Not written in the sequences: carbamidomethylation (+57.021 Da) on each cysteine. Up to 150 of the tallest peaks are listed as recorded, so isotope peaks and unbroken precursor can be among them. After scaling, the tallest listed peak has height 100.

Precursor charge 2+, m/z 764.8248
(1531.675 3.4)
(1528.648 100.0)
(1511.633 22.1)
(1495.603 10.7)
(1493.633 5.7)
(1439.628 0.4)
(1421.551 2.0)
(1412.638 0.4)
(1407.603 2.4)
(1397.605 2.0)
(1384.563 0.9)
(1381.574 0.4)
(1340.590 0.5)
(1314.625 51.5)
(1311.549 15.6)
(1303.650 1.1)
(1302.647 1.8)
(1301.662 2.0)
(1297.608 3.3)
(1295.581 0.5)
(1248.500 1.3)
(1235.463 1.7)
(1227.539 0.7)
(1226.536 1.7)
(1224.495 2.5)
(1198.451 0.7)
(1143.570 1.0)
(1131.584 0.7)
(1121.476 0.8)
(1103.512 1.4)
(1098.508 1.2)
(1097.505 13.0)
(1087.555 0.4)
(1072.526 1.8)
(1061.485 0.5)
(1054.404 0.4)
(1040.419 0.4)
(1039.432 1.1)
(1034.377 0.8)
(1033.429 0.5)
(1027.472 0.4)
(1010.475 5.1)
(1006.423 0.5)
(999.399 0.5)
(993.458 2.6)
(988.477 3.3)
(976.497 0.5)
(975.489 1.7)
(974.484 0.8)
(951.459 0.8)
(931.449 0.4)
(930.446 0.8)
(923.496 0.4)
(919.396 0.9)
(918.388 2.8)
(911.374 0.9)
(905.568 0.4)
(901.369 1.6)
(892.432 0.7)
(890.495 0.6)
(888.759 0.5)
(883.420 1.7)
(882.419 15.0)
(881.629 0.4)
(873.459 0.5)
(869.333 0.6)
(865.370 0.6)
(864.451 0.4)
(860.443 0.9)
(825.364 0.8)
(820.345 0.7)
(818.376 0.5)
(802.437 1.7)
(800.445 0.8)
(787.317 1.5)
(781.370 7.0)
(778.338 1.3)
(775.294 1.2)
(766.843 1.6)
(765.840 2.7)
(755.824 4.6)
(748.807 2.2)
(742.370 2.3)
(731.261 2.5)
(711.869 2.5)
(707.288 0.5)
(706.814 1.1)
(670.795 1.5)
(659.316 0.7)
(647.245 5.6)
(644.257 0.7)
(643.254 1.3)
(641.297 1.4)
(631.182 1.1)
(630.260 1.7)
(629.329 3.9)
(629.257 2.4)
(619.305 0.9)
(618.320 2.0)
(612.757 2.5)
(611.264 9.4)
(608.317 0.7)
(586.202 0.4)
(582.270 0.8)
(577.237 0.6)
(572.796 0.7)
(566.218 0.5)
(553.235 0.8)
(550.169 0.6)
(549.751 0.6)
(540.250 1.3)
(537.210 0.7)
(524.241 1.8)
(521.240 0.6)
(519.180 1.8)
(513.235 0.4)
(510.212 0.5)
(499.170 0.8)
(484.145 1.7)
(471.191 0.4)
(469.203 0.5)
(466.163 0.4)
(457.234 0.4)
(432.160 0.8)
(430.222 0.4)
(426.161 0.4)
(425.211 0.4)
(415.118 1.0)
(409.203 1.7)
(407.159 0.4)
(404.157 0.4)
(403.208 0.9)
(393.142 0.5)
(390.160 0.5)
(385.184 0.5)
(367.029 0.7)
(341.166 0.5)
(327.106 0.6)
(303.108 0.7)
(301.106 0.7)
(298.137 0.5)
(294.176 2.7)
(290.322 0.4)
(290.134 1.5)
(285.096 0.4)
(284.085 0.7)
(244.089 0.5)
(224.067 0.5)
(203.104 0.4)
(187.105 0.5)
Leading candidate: MGNESQTGLSDDFK [firm, 99%]
Theoretical neutral mass: 1527.6511 Da
Precursor mass error: -10.5 ppm
Backbone bonds with an ion: 11 of 13
Peak assignments:
1528.648 → precursor
882.419 → y8
1097.505 → y10
611.264 → y5
781.370 → y7
647.245 → b6
1010.475 → y9
755.824 → precursor-H2O++
918.388 → b9
294.176 → y2
993.458 → y9-NH3
731.261 → b7-NH3
1397.605 → y13
519.180 → b5
524.241 → y4
883.420 → y8 M+1
1226.536 → y11
409.203 → y3
1235.463 → b12
901.369 → b9-NH3
787.317 → b8-H2O
670.795 → y12++
540.250 → y10-H2O++
1098.508 → y10 M+1
415.118 → b4-NH3
919.396 → b9 M+1
1227.539 → y11 M+1
303.108 → b3
865.370 → y8-NH3
1340.590 → y12
285.096 → b3-H2O

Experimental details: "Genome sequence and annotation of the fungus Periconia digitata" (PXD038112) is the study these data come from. The sample was taken from Periconia digitata. Sample details: strain: Y3 (CNCM I-4278); material: mycelium. The digestion used trypsin. MS/MS acquired on timsTOF Pro.